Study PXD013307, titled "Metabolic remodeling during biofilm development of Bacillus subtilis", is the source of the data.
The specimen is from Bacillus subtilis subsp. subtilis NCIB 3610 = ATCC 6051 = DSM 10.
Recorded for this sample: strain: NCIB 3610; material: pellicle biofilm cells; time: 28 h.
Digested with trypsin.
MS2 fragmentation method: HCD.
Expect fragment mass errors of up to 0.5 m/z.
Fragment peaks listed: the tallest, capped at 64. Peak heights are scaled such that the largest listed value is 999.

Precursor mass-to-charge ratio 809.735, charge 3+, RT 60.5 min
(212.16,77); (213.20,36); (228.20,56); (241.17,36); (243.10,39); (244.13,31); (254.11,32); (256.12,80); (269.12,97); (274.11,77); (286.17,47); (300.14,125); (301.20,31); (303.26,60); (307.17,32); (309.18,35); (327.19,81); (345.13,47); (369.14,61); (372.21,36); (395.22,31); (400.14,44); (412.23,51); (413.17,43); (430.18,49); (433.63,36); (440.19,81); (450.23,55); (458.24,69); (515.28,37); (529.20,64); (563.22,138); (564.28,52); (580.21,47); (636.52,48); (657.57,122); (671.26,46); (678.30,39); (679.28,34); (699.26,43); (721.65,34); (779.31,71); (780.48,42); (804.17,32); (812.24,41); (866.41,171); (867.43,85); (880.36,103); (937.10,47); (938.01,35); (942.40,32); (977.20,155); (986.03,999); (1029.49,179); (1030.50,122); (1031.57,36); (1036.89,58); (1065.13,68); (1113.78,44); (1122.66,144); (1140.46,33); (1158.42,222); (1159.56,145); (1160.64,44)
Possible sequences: {"LADGTPNGMEGLLEYSTDLFKR": "confident"}
PTMs: none
Share of listed intensity explained: 38%
Cleavages seen: 12 of 21
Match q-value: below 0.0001
From protein: Dimodular nonribosomal peptide synthase (dhbF, P45745)
Residues: 1440-1461
Annotated peaks: 286.17 [y2-NH3] | 300.14 [b3] | 303.26 [y2] | 440.19 [b5-H2O] | 450.23 [y3] | 458.24 [b5] | 563.22 [y4] | 564.28 [y4 M+1] | 657.57 [y17 3+] | 678.30 [y5] | 779.31 [y6] | 780.48 [y6 M+1] | 866.41 [y7] | 867.43 [y7 M+1] | 880.36 [y15 2+] | 937.10 [y16 2+] | 1029.49 [y8] | 1030.50 [y8 M+1] | 1158.42 [y9] | 1159.56 [y9 M+1]